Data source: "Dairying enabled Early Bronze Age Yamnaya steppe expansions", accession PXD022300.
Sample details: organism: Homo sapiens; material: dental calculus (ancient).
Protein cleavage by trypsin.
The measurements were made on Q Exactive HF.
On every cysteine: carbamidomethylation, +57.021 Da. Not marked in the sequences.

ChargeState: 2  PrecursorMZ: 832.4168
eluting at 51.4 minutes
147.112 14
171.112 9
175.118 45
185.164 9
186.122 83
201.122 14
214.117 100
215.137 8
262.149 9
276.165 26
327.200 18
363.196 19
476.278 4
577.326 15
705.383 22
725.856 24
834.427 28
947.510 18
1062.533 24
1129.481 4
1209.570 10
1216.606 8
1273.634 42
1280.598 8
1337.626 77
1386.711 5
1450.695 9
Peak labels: 175.118 y_1 | 262.149 y_2 | 363.196 y_3 | 476.278 y_4 | 577.326 y_5 | 705.383 y_6 | 834.427 y_7 | 947.510 y_8 | 1062.533 y_9 | 1209.570 y_10 | 1280.598 y_11 | 1337.626 y_12 | 725.856 y_13^2 | 214.117 b_2 | 327.200 b_3 | 1216.606 y_11-64 | 1273.634 y_12-64 | 1386.711 y_13-64 | 186.122 a_2 | 171.112 IG internal | 215.137 TL internal
Peptide matches:
  NVIGAM[+15.9949]DLEQTLTSR - 99%
Modified residues: oxidation on M6
Formula: C68H118N20O26S
Theoretical neutral mass: 1662.8247 Da
Mass error: -3.4 ppm
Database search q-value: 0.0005
Residues the ladder does not order: N1-V2